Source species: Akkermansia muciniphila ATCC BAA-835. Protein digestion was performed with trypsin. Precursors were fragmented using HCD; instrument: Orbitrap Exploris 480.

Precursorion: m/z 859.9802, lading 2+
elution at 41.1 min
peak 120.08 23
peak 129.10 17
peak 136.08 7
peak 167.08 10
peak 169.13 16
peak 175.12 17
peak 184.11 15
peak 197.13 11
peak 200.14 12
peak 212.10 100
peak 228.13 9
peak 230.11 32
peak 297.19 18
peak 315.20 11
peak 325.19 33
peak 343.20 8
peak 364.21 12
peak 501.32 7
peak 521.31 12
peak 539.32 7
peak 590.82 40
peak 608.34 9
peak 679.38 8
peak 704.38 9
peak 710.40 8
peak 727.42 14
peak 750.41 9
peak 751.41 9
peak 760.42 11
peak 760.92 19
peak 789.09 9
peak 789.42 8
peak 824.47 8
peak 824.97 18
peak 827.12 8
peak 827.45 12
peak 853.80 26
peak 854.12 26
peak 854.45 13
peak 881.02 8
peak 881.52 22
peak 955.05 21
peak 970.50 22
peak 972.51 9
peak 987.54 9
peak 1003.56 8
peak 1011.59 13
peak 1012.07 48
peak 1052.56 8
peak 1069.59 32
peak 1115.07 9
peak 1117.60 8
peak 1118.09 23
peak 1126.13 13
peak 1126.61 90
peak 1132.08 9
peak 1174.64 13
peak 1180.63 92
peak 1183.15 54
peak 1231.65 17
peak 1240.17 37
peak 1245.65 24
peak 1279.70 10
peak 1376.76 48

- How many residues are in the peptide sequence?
  Residues: 18.

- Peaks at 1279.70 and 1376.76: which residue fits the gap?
  The spacing comes out at 97.06. That corresponds to proline (P), residue mass 97.05.

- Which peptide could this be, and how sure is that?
  #1 AGTLPVPLGYAAFASVGK, 99%

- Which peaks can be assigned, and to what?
  120.08 → Imm-F
129.10 → y1-H2O
136.08 → Imm-Y
212.10 → b3-H2O
230.11 → b3
315.20 → a4
325.19 → b4-H2O
343.20 → b4
521.31 → b6-H2O
539.32 → b6
590.82 → y12^2
608.34 → y6
679.38 → y7
750.41 → y8
970.50 → y10
1180.63 → y12
1279.70 → y13
1376.76 → y14

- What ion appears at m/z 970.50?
  m/z 970.50 = y10; the last 10 residues (GYAAFASVGK), charge 1+.

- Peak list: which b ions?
  b3, b4 and b6.

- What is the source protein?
  Major facilitator superfamily MFS_1 (Amuc_1424, B2UKX3), residues 110 to 127.

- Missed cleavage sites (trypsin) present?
  Missed sites: 0.